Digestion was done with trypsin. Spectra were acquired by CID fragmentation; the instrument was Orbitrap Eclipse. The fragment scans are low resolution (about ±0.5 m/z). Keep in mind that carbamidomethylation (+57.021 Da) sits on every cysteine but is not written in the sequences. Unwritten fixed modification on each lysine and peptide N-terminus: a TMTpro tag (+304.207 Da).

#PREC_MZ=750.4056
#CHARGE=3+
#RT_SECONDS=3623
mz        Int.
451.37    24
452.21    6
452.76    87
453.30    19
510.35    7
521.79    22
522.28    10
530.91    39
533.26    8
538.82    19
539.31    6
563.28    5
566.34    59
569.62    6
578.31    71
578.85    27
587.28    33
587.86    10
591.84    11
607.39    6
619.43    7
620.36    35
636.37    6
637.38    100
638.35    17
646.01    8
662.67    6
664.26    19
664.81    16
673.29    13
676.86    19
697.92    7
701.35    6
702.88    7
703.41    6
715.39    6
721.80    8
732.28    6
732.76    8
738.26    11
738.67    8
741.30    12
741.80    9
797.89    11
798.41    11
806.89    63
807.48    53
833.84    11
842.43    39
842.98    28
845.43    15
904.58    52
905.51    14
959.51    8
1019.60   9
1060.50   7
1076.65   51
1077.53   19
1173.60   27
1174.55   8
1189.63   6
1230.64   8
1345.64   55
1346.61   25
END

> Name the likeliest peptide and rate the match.
GNSGPGANTIGDPGLADK, probability 99%

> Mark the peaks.
451.37: y1; 566.34: y2; 637.38: y3; 807.48: y5; 904.58: y6; 452.76: y6^2+; 1019.60: y7; 510.35: y7^2+; 1076.65: y8; 538.82: y8^2+; 1189.63: y9; 646.01: y10^2+; 702.88: y11^2+; 738.26: y12^2+; 563.28: b3; 620.36: b4; 845.43: b7; 959.51: b8; 1060.50: b9; 530.91: b9^2+; 1173.60: b10; 587.28: b10^2+; 1230.64: b11; 1345.64: b12; 673.29: b12^2+; 721.80: b13^2+; 806.89: b15^2+; 842.43: b16^2+; 619.43: y3-H2O; 521.79: b9-H2O^2+; 578.31: b10-H2O^2+; 797.89: b15-H2O^2+; 452.21: y1 M+1; 638.35: y3 M+1; 905.51: y6 M+1; 1077.53: y8 M+1; 1174.55: b10 M+1; 1346.61: b12 M+1

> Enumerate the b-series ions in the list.
b3, b4, b7, b8, b9, b10, b11, b12, b13, b15 and b16.